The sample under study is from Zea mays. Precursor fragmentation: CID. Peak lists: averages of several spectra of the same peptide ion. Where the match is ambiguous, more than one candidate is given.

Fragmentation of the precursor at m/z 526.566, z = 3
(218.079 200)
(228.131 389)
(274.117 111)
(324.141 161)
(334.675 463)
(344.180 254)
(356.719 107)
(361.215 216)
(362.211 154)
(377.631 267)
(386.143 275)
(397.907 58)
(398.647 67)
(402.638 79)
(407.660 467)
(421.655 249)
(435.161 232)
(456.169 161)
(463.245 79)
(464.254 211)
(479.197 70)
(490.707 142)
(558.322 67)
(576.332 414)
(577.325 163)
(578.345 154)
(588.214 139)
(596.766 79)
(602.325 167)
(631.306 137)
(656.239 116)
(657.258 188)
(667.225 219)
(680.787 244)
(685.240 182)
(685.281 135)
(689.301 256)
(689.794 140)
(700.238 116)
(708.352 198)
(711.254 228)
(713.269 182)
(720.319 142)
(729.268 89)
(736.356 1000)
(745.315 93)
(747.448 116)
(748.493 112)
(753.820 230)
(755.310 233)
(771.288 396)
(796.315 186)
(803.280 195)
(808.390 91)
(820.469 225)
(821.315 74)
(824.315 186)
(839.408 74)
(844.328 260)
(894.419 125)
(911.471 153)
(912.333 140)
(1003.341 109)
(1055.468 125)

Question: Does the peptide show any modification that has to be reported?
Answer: Yes. Modification(s): carbamidomethylation on C5 and carbamidomethylation on C8.

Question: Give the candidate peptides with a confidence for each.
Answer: AEWHC[Carbamidomethyl]SAC[Carbamidomethyl]LTQSK (very high, 99%)

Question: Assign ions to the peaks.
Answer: y3-H2O 344.180, b6 2+ 386.143, b7 2+ 421.655, y4 463.245, y5-H2O 558.322, y5 576.332, y5 13C 577.325, y11-NH3 2+ 680.787, y11 2+ 689.301, y11 2+ 13C 689.794, y6 736.356, y12-NH3 2+ 745.315, y12 2+ 753.820, b6 771.288, b7-H2O 824.315, y8 894.419

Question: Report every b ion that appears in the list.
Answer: b6 and b7.

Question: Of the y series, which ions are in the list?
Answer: y4, y5, y6, y8, y11 and y12.